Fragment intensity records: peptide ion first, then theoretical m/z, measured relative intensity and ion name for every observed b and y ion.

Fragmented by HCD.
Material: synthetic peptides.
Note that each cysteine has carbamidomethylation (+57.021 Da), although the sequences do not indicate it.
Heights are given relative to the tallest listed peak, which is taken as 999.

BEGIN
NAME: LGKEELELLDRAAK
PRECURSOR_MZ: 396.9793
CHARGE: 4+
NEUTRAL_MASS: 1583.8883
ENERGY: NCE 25
m/z (Th)	RA	Annotation
147.11	50	y1
171.11	20	b2
218.15	20	y2
223.15	30	y4 2+
262.83	20	y7 3+
279.15	20	b5 2+
280.66	40	y5 2+
335.69	20	b6 2+
337.20	160	y6 2+
393.75	250	y7 2+
400.21	20	b7 2+
445.29	30	y4
456.76	10	b8 2+
458.27	220	y8 2+
491.28	999	y13 3+
514.81	70	y9 2+
557.29	90	b5
560.32	70	y5
579.33	40	y10 2+
643.85	260	y11 2+
670.38	30	b6
673.40	120	y6
786.48	20	y7
799.42	50	b7
END

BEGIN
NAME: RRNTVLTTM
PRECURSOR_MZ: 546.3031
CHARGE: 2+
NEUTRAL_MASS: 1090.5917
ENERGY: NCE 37
m/z (Th)	RA	Annotation
150.06	642	y1
251.11	999	y2
264.65	357	b4 2+
314.19	428	b5 2+
352.15	143	y3
370.73	500	b6 2+
421.25	571	b7 2+
427.25	71	b3
471.78	357	b8 2+
528.30	143	b4
627.37	214	b5
740.45	143	b6
END

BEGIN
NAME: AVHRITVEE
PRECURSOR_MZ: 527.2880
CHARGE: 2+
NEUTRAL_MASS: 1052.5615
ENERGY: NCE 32
m/z (Th)	RA	Annotation
148.06	536	y1
171.11	221	b2
277.10	126	y2
289.18	147	b5 2+
308.17	168	b3
339.71	789	b6 2+
376.17	137	y3
389.24	168	b7 2+
442.24	683	y7 2+
453.76	547	b8 2+
464.27	231	b4
678.40	747	b6
746.40	379	y6
777.47	589	b7
883.46	999	y7
906.52	442	b8
END

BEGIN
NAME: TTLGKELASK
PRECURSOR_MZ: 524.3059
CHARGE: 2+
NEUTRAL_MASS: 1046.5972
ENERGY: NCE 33
m/z (Th)	RA	Annotation
147.11	160	y1
203.10	440	b2
234.14	230	y2
305.18	110	y3
338.21	30	y6 2+
366.72	90	y7 2+
373.21	20	b4
418.27	150	y4
423.26	519	y8 2+
473.78	320	y9 2+
501.30	20	b5
547.31	180	y5
630.35	60	b6
675.40	130	y6
732.43	999	y7
743.43	50	b7
814.47	60	b8
845.51	779	y8
901.50	30	b9
946.56	70	y9
END

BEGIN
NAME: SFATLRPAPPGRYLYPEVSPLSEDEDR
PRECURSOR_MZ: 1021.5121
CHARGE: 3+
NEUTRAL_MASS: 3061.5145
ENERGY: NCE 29
m/z (Th)	RA	Annotation
175.12	999	y1
290.15	599	y2
419.19	999	y3
534.22	200	y4
626.35	200	b12 2+
676.38	400	b6
845.96	200	b15 2+
959.00	400	b17 2+
960.43	200	y8
1052.05	200	b19 2+
1146.53	200	y10
1194.08	599	y21 2+
1322.67	400	b24 2+
1372.62	400	y12
1387.20	200	b25 2+
1444.71	400	b26 2+
END

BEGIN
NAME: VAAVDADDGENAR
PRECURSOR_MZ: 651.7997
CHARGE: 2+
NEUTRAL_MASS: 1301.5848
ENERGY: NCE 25
m/z (Th)	RA	Annotation
171.11	450	b2
175.12	20	y1
242.15	649	b3
246.16	20	y2
341.22	220	b4
360.20	50	y3
456.25	110	b5
481.69	30	y9 2+
489.24	20	y4
527.28	40	b6
531.23	90	y10 2+
546.26	130	y5
566.75	170	y11 2+
602.27	80	y12 2+
642.31	30	b7
661.29	140	y6
757.34	20	b8
776.32	290	y7
847.35	300	y8
962.38	999	y9
1061.45	270	y10
1132.49	220	y11
1203.52	40	y12
END

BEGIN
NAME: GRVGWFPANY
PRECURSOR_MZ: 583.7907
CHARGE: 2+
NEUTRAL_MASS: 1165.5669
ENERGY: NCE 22
m/z (Th)	RA	Annotation
182.08	180	y1
214.13	30	b2
296.12	320	y2
352.19	20	b6 2+
367.16	10	y3
370.22	20	b4
400.71	120	b7 2+
436.23	90	b8 2+
464.21	619	y4
493.25	250	b9 2+
556.30	190	b5
611.28	140	y5
703.37	999	b6
800.42	10	b7
871.46	470	b8
953.45	20	y8
985.50	200	b9
END

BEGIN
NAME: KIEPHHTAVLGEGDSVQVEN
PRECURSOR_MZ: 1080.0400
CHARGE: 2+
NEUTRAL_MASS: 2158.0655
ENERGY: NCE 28
m/z (Th)	RA	Annotation
133.06	67	y1
262.10	83	y2
361.17	83	y3
371.23	200	b3
489.23	200	y4
605.34	133	b5
656.85	33	b12 2+
675.33	33	y6
742.40	150	b6
742.88	150	b14 2+
777.87	100	y15 2+
786.39	216	b15 2+
835.93	300	b16 2+
843.45	100	b7
847.38	50	y8
894.93	33	y17 2+
899.96	999	b17 2+
914.48	100	b8
949.49	716	b18 2+
959.45	33	y18 2+
1013.55	250	b9
1014.01	400	b19 2+
1033.44	67	y10
1126.64	250	b10
1146.53	50	y11
1183.66	67	b11
1312.70	117	b12
1484.75	33	b14
END

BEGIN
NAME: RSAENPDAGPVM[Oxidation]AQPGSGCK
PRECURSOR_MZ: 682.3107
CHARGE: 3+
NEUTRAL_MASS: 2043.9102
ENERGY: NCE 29
m/z (Th)	RA	Annotation
147.11	20	y1
303.14	80	y6 2+
307.14	30	y2
364.16	50	y3
385.68	70	b7 2+
421.19	50	b8 2+
444.22	60	b4
449.70	60	b9 2+
451.20	40	y4
476.20	30	y9 2+
498.23	150	b10 2+
508.22	80	y5
525.74	20	y10 2+
547.76	120	b11 2+
558.26	300	b5
574.27	260	y11 2+
602.78	130	y12 2+
605.27	999	y6
621.28	150	b12 2+
638.29	20	y13 2+
655.32	50	b6
656.80	60	b13 2+
720.83	30	b14 2+
733.33	60	y7
744.33	30	y15 2+
769.36	30	b15 2+
770.34	220	b7
804.37	240	y8
841.38	270	b8
898.40	549	b9
951.40	170	y9
1050.47	50	y10
1094.52	150	b11
1147.52	70	y11
1204.54	50	y12
1312.59	40	b13
1440.65	30	b14
END

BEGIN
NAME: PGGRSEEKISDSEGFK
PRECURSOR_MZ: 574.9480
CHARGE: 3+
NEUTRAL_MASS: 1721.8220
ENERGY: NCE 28
m/z (Th)	RA	Annotation
147.11	370	y1
155.08	80	b2
294.18	60	y2
351.20	160	y3
421.21	529	b8 2+
477.75	639	b9 2+
505.76	90	y9 2+
521.27	250	b10 2+
567.28	160	y5
570.28	350	y10 2+
578.78	200	b11 2+
584.28	320	b6
622.30	90	b12 2+
682.30	150	y6
686.82	110	b13 2+
713.32	470	b7
715.33	110	b14 2+
769.34	999	y7
784.88	140	y14 2+
788.87	160	b15 2+
841.42	370	b8
882.42	440	y8
END

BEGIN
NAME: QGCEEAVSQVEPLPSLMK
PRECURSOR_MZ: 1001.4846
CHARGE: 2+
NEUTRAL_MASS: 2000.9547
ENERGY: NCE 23
m/z (Th)	RA	Annotation
147.11	70	y1
278.15	70	y2
391.24	60	y3
475.16	70	b4
575.32	909	y5
604.20	140	b5
675.24	180	b6
774.31	549	b7
785.46	839	y7
861.34	150	b8
908.94	60	y16 2+
914.50	649	y8
937.46	40	y17 2+
989.40	110	b9
1013.57	390	y9
1088.47	270	b10
1141.63	220	y10
1217.51	280	b11
1228.66	999	y11
1327.73	220	y12
1398.77	120	y13
1427.65	130	b13
END